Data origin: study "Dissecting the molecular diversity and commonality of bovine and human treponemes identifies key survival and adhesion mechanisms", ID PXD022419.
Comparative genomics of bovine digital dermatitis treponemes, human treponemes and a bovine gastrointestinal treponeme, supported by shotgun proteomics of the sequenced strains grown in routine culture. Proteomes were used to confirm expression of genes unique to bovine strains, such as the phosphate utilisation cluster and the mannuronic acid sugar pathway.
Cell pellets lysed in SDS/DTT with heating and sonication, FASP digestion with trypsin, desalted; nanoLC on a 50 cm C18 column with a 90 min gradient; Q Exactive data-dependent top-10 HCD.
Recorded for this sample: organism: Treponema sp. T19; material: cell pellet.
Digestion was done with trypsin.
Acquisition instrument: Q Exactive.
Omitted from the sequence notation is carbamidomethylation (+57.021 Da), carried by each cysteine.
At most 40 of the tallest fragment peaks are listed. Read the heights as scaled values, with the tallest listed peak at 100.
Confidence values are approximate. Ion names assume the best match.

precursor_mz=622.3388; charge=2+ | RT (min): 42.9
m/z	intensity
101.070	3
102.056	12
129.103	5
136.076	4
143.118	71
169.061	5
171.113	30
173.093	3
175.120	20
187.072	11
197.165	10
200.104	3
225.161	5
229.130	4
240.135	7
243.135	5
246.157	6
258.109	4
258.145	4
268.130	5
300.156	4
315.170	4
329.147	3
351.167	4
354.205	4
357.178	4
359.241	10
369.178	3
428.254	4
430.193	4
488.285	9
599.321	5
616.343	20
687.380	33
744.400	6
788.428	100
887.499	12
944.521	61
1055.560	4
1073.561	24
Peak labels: y1 +R (175.120) | y2 +A (246.157) | y3 +L (359.241) | y4 +E (488.285) | y5 +Q (616.343) | y6 +A (687.380) | y7 +T (788.428) | y8 +V (887.499) | y9 +G (944.521) | y10 +E (1073.561) | b2 +GL (171.113) | b3 +E (300.156) | b4 +G (357.178) | y2-NH3 (229.130) | y5-NH3 (599.321) | y10-H2O (1055.560) | a2 (143.118) | int. EG-H2O (169.061) | int. TA (173.093) | int. EG (187.072) | int. AQ (200.104) | int. GVT-H2O (240.135) | int. LE (243.135) | int. QE (258.109) | int. GVT (258.145) | int. AQE (329.147) | int. TAQE (430.193) | immonium Q (101.070) | immonium E (102.056)
Rank 1: GLEGVTAQELAR
Chance of being right: 99%
Modifications: none
Formula: C52H90N16O19
Precursor error: +5.0 ppm
Bonds covered: 10 of 11
From protein: Triosephosphate isomerase (tpiA, A0AA87TG34)
Protein positions: 149-160
Measured neutral mass: 1242.663 Da
Residues the ladder does not order: G1-L2